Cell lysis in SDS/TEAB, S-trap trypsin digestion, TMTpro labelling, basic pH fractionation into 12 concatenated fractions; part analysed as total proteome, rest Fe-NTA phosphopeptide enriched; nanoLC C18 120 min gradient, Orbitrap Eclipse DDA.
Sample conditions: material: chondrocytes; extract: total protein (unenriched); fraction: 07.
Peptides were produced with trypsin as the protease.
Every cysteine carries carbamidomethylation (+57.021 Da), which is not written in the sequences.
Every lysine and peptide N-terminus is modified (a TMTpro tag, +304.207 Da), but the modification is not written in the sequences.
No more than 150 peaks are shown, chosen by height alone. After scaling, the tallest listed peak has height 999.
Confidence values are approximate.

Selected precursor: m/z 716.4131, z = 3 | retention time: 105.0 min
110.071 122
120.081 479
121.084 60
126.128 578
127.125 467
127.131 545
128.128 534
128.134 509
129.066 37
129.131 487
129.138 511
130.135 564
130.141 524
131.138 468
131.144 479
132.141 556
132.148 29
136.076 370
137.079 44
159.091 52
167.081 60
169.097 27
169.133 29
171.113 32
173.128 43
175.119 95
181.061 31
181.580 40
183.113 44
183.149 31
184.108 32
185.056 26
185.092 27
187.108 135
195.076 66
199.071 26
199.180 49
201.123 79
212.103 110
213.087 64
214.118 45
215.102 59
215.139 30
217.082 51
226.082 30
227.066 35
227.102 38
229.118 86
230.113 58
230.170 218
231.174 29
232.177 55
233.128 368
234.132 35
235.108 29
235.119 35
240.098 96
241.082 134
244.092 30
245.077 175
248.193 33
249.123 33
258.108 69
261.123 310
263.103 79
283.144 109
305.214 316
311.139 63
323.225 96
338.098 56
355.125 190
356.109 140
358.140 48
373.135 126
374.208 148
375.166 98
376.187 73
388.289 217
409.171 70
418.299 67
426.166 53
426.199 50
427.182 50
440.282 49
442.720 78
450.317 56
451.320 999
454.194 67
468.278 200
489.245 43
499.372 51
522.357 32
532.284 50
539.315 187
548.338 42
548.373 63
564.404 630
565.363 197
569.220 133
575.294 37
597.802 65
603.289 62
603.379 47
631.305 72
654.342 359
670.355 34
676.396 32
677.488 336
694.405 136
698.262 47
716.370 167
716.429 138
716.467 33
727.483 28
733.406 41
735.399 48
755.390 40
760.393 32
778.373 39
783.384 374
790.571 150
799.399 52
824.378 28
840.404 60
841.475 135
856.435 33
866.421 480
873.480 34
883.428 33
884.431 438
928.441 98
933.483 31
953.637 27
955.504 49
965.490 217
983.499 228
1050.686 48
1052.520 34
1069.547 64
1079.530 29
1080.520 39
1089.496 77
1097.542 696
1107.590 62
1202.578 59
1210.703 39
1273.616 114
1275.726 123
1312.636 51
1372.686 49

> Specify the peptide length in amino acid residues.
Residue count: 13.

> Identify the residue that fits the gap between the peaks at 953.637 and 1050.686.
Gap: 97.049 | Match: proline (P) | Residue mass: 97.053

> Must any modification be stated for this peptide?
Yes (deamidation on N3).

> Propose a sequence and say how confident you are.
1. YAN(deam)ETVNPYLIIK: very high, 99%

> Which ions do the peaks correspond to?
reporter ion 126.128 | reporter ion 127.125 | reporter ion 127.131 | reporter ion 128.128 | reporter ion 128.134 | reporter ion 129.131 | reporter ion 129.138 | reporter ion 130.135 | reporter ion 130.141 | reporter ion 131.138 | reporter ion 131.144 | reporter ion 132.141 | reporter ion 132.148 | Imm-Y 136.076 | Imm-Y 13C 137.079 | internal-TV-CO 173.128 | internal-TV-H2O 183.113 | internal-NP-CO 184.108 | internal-TV 201.123 | internal-NP 212.103 | internal-VN 214.118 | internal-N(deam)E-CO 217.082 | internal-N(deam)E-H2O 227.066 | internal-PY-CO 233.128 | internal-PY-CO 13C 234.132 | internal-N(deam)E 245.077 | internal-PY 261.123 | tag ion 305.214 | internal-PYL 374.208 | internal-NPY 375.166 | a1 440.282 | y1 451.320 | b1 468.278 | b2 539.315 | y2 564.404 | b3 654.342 | y3 677.488 | a4 755.390 | b4 783.384 | y4 790.571 | a5 856.435 | b5-H2O 866.421 | b5 884.431 | y5 953.637 | a6 955.504 | b6-H2O 965.490 | b6 983.499 | y6 1050.686 | a7 1069.547 | b7-H2O 1079.530 | b7-NH3 1080.520 | b7 1097.542

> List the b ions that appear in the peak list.
b1, b2, b3, b4, b5, b6 and b7.